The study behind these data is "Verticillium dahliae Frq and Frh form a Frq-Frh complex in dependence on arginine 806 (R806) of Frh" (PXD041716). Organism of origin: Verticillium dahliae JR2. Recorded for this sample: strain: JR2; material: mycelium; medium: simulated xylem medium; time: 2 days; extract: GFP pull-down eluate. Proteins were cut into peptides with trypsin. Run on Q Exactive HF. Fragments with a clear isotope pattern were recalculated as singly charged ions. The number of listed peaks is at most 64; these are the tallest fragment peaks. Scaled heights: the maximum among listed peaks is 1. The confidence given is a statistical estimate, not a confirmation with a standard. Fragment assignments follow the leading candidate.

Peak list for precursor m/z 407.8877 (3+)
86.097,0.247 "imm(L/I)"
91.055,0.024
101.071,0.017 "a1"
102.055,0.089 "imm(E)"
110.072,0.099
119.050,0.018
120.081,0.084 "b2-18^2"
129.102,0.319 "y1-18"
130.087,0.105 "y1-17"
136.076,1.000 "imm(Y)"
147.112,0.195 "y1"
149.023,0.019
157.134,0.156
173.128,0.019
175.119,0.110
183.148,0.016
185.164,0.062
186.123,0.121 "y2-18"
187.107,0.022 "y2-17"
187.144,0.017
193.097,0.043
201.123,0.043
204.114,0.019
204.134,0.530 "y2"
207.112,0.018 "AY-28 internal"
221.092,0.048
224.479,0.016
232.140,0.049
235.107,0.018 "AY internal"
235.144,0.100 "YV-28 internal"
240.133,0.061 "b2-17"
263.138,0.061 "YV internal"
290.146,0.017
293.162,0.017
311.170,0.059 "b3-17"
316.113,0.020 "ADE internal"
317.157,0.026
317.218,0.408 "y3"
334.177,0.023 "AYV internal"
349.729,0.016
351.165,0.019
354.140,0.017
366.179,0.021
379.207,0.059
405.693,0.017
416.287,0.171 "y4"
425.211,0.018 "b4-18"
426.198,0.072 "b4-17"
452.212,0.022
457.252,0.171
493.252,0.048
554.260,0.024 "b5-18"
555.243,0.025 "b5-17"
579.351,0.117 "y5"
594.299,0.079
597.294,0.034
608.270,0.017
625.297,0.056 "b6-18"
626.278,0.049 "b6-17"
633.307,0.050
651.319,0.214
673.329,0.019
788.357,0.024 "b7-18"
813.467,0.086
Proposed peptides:
* QKADEAYVIGK [high]
PTMs: none | Elemental formula: C54H88N14O18 | Calculated monoisotopic mass: 1220.6401 Da | Bond coverage: 5 of 10 | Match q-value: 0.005 | Measured neutral mass: 1220.641 Da | Order not fixed by the main ion series: Q1-A6